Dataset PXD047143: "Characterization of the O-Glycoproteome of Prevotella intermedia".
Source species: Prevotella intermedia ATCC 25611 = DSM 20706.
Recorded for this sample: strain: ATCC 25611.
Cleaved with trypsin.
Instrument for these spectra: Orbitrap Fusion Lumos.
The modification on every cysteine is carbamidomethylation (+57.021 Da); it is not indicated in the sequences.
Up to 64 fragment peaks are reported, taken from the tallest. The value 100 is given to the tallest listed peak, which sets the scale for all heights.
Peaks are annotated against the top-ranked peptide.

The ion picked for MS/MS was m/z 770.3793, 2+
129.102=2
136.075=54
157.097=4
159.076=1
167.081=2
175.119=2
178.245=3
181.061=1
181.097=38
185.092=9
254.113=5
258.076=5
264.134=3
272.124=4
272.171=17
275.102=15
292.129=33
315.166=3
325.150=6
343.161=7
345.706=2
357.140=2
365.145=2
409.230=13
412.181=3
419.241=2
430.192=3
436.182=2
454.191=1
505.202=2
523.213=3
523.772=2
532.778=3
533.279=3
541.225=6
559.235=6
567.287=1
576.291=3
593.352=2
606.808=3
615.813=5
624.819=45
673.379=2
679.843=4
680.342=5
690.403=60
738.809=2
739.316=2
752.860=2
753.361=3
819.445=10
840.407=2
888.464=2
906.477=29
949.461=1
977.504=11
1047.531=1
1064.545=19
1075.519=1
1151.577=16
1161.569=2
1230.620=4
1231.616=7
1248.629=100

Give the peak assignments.
- y12, 1248.63
- y6, 690.40
- Imm-Y, 136.08
- y12^2, 624.82
- b2, 292.13
- y8, 906.48
- y10, 1064.55
- y2, 272.17
- y11, 1151.58
- b2-NH3, 275.10
- y3, 409.23
- y7, 819.45
- internal-PS, 185.09
- internal-PSSA, 343.16
- internal-PSSASE, 559.24
- internal-PSS-H2O, 254.11
- y13-NH3^2, 680.34
- y12-H2O^2, 615.81
- internal-PS-CO, 157.10
- y13-H2O^2, 679.84
- y12-H2O, 1230.62
- internal-PSS, 272.12
- a2, 264.13
- y11^2, 576.29
- y10^2 M+1, 533.28
- y10^2, 532.78
- internal-PSSAS, 430.19
- y5, 593.35
- y1, 175.12
- y10-H2O^2, 523.77
- y6-NH3, 673.38
- internal-PS-H2O, 167.08
- internal-PALH, 419.24
- y8-H2O, 888.46
- y11-H2O^2, 567.29
- internal-SA, 159.08

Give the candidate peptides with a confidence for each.
YQPSSASEPALHPR
Estimated confidence: 0.99

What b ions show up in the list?
b2.